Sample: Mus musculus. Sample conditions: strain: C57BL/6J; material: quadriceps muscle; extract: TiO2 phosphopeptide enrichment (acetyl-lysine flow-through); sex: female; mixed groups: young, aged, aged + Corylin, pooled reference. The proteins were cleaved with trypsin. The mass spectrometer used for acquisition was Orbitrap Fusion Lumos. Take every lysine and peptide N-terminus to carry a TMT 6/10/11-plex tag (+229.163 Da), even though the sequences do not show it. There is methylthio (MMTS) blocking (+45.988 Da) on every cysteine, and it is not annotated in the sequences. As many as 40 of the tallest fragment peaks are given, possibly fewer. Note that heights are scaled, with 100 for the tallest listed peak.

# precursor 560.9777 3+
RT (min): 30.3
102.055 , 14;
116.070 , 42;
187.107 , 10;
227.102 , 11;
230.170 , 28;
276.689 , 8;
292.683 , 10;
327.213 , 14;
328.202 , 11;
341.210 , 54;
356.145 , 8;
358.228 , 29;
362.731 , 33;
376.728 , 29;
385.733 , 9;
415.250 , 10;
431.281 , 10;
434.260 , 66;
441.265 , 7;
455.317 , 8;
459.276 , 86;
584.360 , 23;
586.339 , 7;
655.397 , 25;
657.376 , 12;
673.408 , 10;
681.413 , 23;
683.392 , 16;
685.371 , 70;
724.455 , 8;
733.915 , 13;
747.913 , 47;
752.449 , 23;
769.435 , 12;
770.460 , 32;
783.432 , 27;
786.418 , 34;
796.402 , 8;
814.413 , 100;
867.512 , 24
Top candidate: QTPEEPPKEAP, very high
PTMs: only the fixed ones
Molecular formula: C69[13C]8H123N15[15N]2O24
Precursor mass error: -1.4 ppm
Backbone bonds with an ion: 9 of 10
Organism: Mus musculus
Precursor neutral mass: 1679.911 Da
Specificity: one end was not made by the enzyme
Stretches of unproven order: P3-E4
Peak assignments: 814.413 [b5]; 459.276 [b2]; 685.371 [b4]; 434.260 [y6^2]; 747.913 [b9^2]; 116.070 [y1]; 786.418 [a5]; 770.460 [y5]; 358.228 [b1]; 376.728 [y5-H2O^2]; 230.170 [tag ion]; 783.432 [b10^2]; 655.397 [y4-H2O]; 867.512 [y6]; 584.360 [internal PKE]; 752.449 [y5-H2O]; 681.413 [internal EPPK]; 683.392 [b8^2]; 102.055 [imm(E)]; 657.376 [a4]; 328.202 [y4-H2O^2]; 227.102 [internal PE]; 187.107 [y2]; 431.281 [a2]; 673.408 [y4]; 385.733 [y5^2]; 356.145 [internal PEE]; 796.402 [b5-H2O]; 455.317 [internal PK]; 441.265 [b2-H2O]